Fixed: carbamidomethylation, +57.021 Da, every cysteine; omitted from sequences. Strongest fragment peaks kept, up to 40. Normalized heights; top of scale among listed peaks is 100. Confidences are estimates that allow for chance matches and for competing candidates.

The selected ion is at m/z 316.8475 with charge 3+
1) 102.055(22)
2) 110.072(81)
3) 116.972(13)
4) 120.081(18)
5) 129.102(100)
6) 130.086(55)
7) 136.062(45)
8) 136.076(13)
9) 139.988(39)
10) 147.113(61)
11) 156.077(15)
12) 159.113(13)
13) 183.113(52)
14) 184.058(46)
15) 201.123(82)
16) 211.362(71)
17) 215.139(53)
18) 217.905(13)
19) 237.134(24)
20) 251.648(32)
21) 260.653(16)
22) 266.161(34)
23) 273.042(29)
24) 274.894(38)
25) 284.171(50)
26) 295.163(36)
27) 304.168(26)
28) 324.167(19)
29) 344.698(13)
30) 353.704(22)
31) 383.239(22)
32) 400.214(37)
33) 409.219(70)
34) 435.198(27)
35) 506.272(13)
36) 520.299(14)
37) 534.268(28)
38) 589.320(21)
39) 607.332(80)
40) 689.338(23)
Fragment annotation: immonium E 102.055, immonium H 110.072, y1-H2O 129.102, y1-NH3 130.086, y1 147.113, a2 215.139, HV internal 237.134, y4²⁺ 260.653, y2-H2O 266.161, y2 284.171, y5-H2O²⁺ 295.163, y5²⁺ 304.168, VSH internal 324.167, y6-H2O²⁺ 344.698, y6²⁺ 353.704, y3 383.239, y7-H2O²⁺ 409.219, y4 520.299, y5-H2O 589.320, y5 607.332
Peptide matches:
  LEVSHVHK | 0.99
Elemental formula: C42H69N13O12; Calculated mass: 947.5189 Da; Share of listed intensity explained: 56%; Cleavages seen: 6 of 7; Measured neutral mass: 947.521 Da; Residues whose order the peaks leave open: L1-E2

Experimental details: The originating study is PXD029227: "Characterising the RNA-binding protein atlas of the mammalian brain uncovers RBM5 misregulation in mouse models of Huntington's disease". The sample material stems from Mus musculus. Recorded for this sample: material: brain hemisphere dissociated cells; genotype: wild type (R6/2 littermate); treatment: not cross-linked; extract: oligo(dT) pull-down of RNA-bound peptides; method: Q Exactive HF, C18 nanoLC, DDA. Peptides were generated by digestion with trypsin. Fragmented by HCD.